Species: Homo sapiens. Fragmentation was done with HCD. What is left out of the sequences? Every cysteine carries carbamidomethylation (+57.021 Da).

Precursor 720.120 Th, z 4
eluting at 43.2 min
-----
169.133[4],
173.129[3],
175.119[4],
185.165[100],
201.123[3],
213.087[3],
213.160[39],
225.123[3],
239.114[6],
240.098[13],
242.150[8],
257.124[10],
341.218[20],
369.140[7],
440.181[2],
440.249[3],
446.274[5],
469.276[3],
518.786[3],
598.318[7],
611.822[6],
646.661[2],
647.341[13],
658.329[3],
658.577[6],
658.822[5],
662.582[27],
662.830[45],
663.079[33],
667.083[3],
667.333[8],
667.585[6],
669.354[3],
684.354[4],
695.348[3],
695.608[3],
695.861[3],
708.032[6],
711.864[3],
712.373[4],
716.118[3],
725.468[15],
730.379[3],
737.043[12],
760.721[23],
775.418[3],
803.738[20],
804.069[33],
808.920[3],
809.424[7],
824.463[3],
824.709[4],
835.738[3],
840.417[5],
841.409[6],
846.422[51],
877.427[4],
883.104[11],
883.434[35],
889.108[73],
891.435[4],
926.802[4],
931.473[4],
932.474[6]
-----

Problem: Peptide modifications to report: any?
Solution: Modifications to report: none.

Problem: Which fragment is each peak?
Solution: 175.119 [y1 +R] | 446.274 [y4 +SLA] | 712.373 [y6 +HE] | 809.424 [y7 +P] | 518.786 [y9++ +AR] | 611.822 [y10++ +W] | 647.341 [y11++ +A] | 711.864 [y12++ +E] | 891.435 [y15++ +EET] | 646.661 [y16+++ +R] | 684.354 [y17+++ +L] | 708.032 [y18+++ +A] | 737.043 [y19+++ +S] | 760.721 [y20+++ +A] | 803.738 [y21+++ +E] | 846.422 [y22+++ +Q] | 889.108 [y23+++ +Q] | 667.083 [y23++++] | 926.802 [y24+++ +I] | 213.160 [b2 +VI] | 341.218 [b3 +Q] | 469.276 [b4 +Q] | 598.318 [b5 +E] | 669.354 [b6 +A] | 840.417 [b22+++] | 695.348 [y6-NH3] | 185.165 [a2] | 173.129 [int(SL-CO)] | 201.123 [int(SL)] | 242.150 [int(IQ)] | 257.124 [int(QQ)] | 667.333 [y23++++ iso1] | 667.585 [y23++++ iso2] | 804.069 [y21+++ iso1]

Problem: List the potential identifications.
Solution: {"VIQQEASALREETEAWARPHESLAR": 0.99}